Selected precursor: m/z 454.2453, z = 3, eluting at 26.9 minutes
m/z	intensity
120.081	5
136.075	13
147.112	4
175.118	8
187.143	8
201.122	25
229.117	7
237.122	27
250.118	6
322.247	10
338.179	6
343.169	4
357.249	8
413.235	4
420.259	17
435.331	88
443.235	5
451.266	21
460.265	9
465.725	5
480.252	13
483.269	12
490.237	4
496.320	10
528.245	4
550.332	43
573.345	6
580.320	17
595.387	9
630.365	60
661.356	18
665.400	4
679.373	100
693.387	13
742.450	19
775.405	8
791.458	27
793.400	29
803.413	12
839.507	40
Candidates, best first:
  TYAGEPFVHVLK (highly likely, 90%)
Molecular formula: C65H97N15O17
Calculated monoisotopic mass: 1359.7187 Da
Mass error: -3.4 ppm
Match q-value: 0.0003
Peak assignments:
147.112 y(1)
496.320 y(4)
595.387 y(5)
742.450 y(6)
839.507 y(7)
420.259 y(7)++
237.122 a(2)
120.081 F immonium
136.075 Y immonium

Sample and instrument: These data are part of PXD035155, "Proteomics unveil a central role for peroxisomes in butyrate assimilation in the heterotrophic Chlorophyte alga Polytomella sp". The analysed material came from Polytomella sp. SAG 198.80. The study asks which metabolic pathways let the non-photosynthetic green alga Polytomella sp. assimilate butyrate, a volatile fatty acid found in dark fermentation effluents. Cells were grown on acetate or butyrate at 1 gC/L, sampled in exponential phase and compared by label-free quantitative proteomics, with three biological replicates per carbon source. The sample: strain: SAG 198.80; material: cells; medium: HBP medium with butyrate (1 gC/L); time: exponential growth phase. Protein digestion was performed with trypsin. Spectrometer: Q Exactive HF.